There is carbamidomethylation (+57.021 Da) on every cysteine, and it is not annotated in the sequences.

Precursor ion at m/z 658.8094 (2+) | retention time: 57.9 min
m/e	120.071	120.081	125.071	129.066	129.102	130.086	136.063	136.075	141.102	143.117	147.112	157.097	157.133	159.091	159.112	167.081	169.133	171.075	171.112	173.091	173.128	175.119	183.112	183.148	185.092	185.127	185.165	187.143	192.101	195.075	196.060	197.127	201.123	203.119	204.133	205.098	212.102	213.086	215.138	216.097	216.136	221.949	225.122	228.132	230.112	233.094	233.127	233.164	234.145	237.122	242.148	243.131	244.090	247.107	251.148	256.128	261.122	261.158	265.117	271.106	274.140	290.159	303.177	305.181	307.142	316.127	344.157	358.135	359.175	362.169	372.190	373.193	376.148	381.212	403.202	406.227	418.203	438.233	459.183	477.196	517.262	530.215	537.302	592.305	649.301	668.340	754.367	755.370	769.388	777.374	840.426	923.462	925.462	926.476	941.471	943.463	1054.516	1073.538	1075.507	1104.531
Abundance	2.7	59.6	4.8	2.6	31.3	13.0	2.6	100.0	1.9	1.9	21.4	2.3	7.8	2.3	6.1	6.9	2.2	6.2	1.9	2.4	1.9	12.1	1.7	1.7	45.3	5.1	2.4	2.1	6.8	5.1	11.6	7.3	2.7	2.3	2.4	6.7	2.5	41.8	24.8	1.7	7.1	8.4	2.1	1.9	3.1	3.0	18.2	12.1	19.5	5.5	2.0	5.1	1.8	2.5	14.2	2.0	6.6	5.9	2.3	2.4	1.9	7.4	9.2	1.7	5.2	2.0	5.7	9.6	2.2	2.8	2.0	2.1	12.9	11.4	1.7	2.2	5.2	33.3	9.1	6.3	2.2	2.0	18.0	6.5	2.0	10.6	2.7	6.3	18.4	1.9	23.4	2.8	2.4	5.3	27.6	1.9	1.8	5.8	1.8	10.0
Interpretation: DPYTATMVGFSK [firm, 99%]
Theoretical neutral mass: 1315.6118 Da
Precursor error: -5.8 ppm
Intensity explained: 68%
Cleavages seen: 10 of 11
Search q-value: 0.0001
Protein: TBC1 domain family member 15 (Tbc1d15, Q9CXF4)
Position in protein: 224-235
Organism: Mus musculus
Observed mass: 1315.604 Da
Residues the ladder does not order: D1-P2
Labelled peaks:
  120.08 imm(F)
  129.10 y1-H2O
  130.09 y1-NH3
  136.08 imm(Y)
  147.11 y1
  157.10 internal-VG
  173.09 internal-TA
  185.09 a2
  195.08 b2-H2O
  205.10 internal-GF
  213.09 b2
  216.14 y2-H2O
  233.09 internal-TM
  233.13 internal-PY-CO
  234.15 y2
  237.12 internal-YT-CO
  247.11 internal-YT-H2O
  256.13 internal-TAT-H2O
  261.12 internal-PY
  265.12 internal-YT
  274.14 internal-TAT
  344.16 internal-PYT-H2O
  358.14 b3-H2O
  362.17 internal-PYT
  376.15 b3
  381.21 y3
  403.20 internal-ATMV
  438.23 y4
  459.18 b4-H2O
  477.20 b4
  537.30 y5
  668.34 y6
  769.39 y7
  840.43 y8
  923.46 y9-H2O
  941.47 y9
  1104.53 y10

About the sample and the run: The sample was prepared from Mus musculus. The protease used was trypsin. Mass spectrometer: Q Exactive HF. Fragmentation method: HCD.